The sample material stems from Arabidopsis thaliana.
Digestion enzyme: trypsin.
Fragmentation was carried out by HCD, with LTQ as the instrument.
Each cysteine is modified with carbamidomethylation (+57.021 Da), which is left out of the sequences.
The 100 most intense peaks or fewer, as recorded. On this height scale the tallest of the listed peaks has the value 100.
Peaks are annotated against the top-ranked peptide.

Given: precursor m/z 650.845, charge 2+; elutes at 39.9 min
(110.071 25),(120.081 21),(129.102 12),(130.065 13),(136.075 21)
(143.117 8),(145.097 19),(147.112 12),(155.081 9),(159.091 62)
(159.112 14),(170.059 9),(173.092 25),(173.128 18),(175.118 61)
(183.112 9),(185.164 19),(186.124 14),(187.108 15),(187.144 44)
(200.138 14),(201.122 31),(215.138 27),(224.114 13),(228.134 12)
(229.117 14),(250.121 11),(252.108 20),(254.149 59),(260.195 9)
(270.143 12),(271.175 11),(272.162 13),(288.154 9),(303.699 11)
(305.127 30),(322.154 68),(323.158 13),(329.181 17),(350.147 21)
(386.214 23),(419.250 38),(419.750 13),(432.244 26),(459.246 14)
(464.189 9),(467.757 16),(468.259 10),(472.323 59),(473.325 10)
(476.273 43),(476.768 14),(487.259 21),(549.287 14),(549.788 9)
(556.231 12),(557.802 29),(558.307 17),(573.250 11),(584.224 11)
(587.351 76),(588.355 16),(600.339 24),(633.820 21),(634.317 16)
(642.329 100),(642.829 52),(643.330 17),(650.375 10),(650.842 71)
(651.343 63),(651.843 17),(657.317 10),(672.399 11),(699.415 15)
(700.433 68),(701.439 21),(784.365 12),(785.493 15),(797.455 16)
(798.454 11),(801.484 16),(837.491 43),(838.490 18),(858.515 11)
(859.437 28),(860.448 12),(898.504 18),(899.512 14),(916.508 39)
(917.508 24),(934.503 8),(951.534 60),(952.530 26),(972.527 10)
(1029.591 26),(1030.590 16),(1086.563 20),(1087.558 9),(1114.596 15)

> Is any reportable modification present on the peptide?
None.

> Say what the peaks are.
y1 +R = 175.118, y4 +ALL = 472.323, y5 +D = 587.351, y6 +I = 700.433, y7 +H = 837.491, y7^2 = 419.250, y8 +N = 951.534, y8^2 = 476.273, y9 +Y = 1114.596, y9^2 = 557.802, b2 +WY = 350.147, b3 +N = 464.189, y2-NH3 = 271.175, y8-NH3 = 934.503, y8-NH3^2 = 467.757, y9-NH3^2 = 549.287, b4-NH3 = 584.224, a2 = 322.154, parent-NH3^2 = 642.329, parent^2 = 650.842, int. ID-CO = 201.122, int. NH-CO = 224.114, int. ID = 229.117, int. NH = 252.108, immonium H = 110.071, immonium Y = 136.075, immonium W = 159.091, a2 isotope = 323.158, y7^2 isotope = 419.750, y8-NH3^2 isotope = 468.259, y4 isotope = 473.325, y9-NH3^2 isotope = 549.788, y9^2 isotope = 558.307, y5 isotope = 588.355, parent-NH3^2 isotope = 642.829, parent-NH3^2 2nd isotope = 643.330, parent^2 isotope = 651.343, parent^2 2nd isotope = 651.843, y6 isotope = 701.439, y7 isotope = 838.490, y8 isotope = 952.530

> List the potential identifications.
{"WYNHIDALLR": "99%"}

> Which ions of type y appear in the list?
y1, y4, y5, y6, y7, y8 and y9.

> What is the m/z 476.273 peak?
That's y8^2 at m/z 476.273, in other words the last 8 residues (NHIDALLR), charge 2+.